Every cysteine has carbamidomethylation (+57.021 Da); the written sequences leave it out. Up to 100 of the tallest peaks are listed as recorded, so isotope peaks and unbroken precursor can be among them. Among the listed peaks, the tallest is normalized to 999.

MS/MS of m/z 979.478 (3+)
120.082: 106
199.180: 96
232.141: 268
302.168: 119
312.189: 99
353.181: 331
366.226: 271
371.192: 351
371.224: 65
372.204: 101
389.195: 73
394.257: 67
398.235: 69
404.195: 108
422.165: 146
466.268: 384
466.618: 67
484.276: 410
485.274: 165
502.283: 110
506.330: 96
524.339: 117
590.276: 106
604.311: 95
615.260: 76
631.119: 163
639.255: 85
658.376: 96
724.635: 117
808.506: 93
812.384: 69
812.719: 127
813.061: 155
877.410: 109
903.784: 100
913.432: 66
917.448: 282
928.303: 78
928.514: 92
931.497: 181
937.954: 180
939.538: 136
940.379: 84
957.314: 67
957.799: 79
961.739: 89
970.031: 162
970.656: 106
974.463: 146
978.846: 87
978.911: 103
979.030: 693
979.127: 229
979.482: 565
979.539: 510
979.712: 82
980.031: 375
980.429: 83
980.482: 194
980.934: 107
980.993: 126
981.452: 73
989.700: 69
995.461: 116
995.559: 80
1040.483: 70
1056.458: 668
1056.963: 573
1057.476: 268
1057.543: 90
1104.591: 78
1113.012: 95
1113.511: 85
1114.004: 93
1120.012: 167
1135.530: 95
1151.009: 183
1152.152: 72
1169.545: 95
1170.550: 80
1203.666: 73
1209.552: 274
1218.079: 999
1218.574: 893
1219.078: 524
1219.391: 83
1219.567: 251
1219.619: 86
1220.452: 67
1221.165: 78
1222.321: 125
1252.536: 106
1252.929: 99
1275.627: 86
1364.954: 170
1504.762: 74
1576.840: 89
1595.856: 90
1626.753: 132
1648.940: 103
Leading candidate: TSISLPLLPNNCPLDESHAICSIGDGR
Estimated probability: 90%
Close rivals: none close
Modified residues: only the fixed ones | Formula: C123H202N36O43S2 | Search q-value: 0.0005
Peaks accounted for: {"232.141": "y2", "404.195": "y4", "604.311": "y6", "877.410": "y8", "1626.753": "y15", "1056.458": "y19++", "1113.012": "y20++", "1169.545": "y21++", "1218.079": "y22++", "302.168": "b3", "389.195": "b4", "502.283": "b5", "1209.552": "y22-NH3++", "371.192": "b4-H2O", "484.276": "b5-H2O", "979.482": "prec+++", "1056.963": "y19++ isotope", "1113.511": "y20++ isotope", "1114.004": "y20++ 2nd isotope", "1218.574": "y22++ isotope", "1219.078": "y22++ 2nd isotope"}

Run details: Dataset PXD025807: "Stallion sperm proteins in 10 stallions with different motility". The sample originates from Equus caballus. Sample conditions: material: spermatozoa; method: reversed-phase UHPLC, positive ESI, Q-TOF, auto MS/MS, label-free. The proteins had been digested by trypsin. The data were collected using CID fragmentation.